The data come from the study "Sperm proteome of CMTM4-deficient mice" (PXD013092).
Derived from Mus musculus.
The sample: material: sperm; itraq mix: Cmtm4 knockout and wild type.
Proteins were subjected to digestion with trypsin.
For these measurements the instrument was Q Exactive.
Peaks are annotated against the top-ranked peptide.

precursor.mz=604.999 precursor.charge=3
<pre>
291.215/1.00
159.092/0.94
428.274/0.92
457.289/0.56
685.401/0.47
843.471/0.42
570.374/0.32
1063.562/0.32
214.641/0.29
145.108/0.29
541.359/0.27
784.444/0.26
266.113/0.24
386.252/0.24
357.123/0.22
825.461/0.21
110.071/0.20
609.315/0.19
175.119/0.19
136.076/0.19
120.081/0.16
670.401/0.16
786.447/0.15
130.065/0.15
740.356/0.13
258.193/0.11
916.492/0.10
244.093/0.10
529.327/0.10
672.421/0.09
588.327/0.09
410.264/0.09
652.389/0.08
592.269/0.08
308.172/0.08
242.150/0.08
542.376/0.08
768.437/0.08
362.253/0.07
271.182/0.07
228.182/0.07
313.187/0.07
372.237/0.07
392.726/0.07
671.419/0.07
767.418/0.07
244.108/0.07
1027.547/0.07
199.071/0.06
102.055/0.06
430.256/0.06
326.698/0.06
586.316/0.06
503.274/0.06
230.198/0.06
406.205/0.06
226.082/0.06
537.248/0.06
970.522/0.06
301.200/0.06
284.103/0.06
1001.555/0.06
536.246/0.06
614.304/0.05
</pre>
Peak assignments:
m/z 291.215: y(1) +K[iTRAQ4plex]
m/z 428.274: y(2) +H
m/z 214.641: y(2)²⁺
m/z 541.359: y(3) +L
m/z 271.182: y(3)²⁺
m/z 670.401: y(4) +E
m/z 784.444: y(5) +N
m/z 392.726: y(5)²⁺
m/z 970.522: y(6) +W
m/z 1027.547: y(7) +G
m/z 258.193: b(1) +[iTRAQ4plex]-L
m/z 386.252: b(2) +Q
m/z 457.289: b(3) +A
m/z 570.374: b(4) +L
m/z 685.401: b(5) +D
m/z 786.447: b(6) +T
m/z 843.471: b(7) +G
m/z 410.264: y(2)-H2O
m/z 652.389: y(4)-H2O
m/z 326.698: y(4)-H2O²⁺
m/z 767.418: y(5)-NH3
m/z 768.437: b(6)-H2O
m/z 825.461: b(7)-H2O
m/z 230.198: a(1)
m/z 542.376: a(4)
m/z 226.082: int. NE-H2O
m/z 244.093: int. NE
m/z 244.108: int. GW
m/z 313.187: int. QAL
m/z 102.055: Imm-E
m/z 110.071: Imm-H
m/z 159.092: Imm-W
m/z 145.108: cleaved tag
Interpretation: [iTRAQ4plex]-LQALDTGWNELHK[iTRAQ4plex]
P(correct): 0.99
Chemical formula: C76[13C]6H129N21[15N]2O23
Calculated mass: 1811.9774 Da
Share of listed intensity explained: 70%
Bond coverage: 12 of 12
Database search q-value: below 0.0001
Protein's organism: Mus musculus
Precursor neutral mass: 1811.975 Da
Order not shown by the fragments: none